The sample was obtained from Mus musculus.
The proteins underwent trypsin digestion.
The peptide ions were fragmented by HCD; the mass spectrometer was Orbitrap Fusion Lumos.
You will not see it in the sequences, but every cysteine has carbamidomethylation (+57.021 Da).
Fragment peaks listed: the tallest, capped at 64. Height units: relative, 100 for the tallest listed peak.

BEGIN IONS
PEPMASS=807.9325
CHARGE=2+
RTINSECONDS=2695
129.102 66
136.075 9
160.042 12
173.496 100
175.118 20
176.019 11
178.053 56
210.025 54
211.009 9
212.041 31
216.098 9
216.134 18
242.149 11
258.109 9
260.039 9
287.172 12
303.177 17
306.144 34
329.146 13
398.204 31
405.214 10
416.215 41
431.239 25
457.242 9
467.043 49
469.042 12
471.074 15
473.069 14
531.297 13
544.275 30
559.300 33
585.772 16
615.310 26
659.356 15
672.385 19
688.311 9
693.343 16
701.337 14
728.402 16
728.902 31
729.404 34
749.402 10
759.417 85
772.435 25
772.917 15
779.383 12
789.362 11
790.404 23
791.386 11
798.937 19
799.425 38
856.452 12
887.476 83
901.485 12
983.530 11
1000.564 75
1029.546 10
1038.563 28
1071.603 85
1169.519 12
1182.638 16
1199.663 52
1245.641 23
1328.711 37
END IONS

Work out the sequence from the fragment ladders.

The precursor ion at m/z 807.9325 carries charge 2+, so its neutral mass is 1613.850 Da.

In the y series, reading runs from the C-terminus and begins at water plus a proton (19.018):
y1 175.118: +156.100 = R
y2 303.177: +128.059 = Q
y3 431.239: +128.062 = Q
y4 559.300: +128.061 = Q
y5 672.385: +113.085 = L/I
y6 759.417: +87.032 = S
y7 887.476: +128.059 = Q
y8 1000.564: +113.088 = L/I
y9 1071.603: +71.039 = A
y10 1199.663: +128.060 = Q
y11 1328.711: +129.048 = E
Difference between MH+ and the last y ion: 286.15 = a gap of unknown composition

b ions, from the N-terminus, starting at a proton (1.007):
b ion 287.172: +286.165 = a gap of unknown composition
b ion 416.215: +129.043 = E
b ion 544.275: +128.060 = Q
b ion 615.310: +71.035 = A
b ion 728.402: +113.092 = L/I
b ion 856.452: +128.050 = Q

Reading, N- to C-terminus: (286.165 Da)EQALQSLQQQR (unresolved stretches are given as masses). Each L may be isoleucine.

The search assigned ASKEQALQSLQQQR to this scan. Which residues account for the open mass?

ASK accounts for the 286.165 gap (calc. 286.164).
The peptide's calculated mass is 1613.849 Da.

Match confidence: 0.99
Peak assignments:
- 175.118: y1
- 216.098: internal-QS
- 216.134: internal-SK
- 258.109: internal-EQ
- 287.172: b3
- 303.177: y2
- 329.146: internal-EQA
- 398.204: b4-H2O
- 416.215: b4
- 431.239: y3
- 457.242: internal-KEQA
- 544.275: b5
- 559.300: y4
- 615.310: b6
- 672.385: y5
- 728.402: b7
- 728.902: y12(2+)
- 729.404: y12(2+) iso1
- 759.417: y6
- 798.937: prec-H2O(2+)
- 799.425: prec-NH3(2+)
- 856.452: b8
- 887.476: y7
- 983.530: y8-NH3
- 1000.564: y8
- 1038.563: b10-H2O
- 1071.603: y9
- 1182.638: y10-NH3
- 1199.663: y10
- 1328.711: y11